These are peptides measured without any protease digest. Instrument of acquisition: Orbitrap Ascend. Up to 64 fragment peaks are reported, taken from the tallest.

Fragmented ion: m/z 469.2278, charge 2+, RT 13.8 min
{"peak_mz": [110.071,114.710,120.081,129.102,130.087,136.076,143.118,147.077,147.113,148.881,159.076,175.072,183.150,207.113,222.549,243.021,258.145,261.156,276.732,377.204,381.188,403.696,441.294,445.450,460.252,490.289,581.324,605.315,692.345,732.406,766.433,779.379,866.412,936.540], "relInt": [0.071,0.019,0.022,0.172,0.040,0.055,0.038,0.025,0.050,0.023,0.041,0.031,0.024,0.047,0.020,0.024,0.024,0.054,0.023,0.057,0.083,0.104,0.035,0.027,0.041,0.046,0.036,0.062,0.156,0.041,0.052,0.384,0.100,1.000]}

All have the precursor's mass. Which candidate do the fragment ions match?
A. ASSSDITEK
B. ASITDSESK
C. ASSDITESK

Select A (ASSSDITEK). The b and y ions that match come to 8 for A, 4 for B and 5 for C.

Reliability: firm
Identified fragments: y7 (779.38), y1-H2O (129.10), y6 (692.35), y8 (866.41), y7-H2O++ (381.19), y5 (605.32), y3 (377.20), y1 (147.11), y4 (490.29), b2 (159.08), y1-NH3 (130.09), y2-H2O (258.15)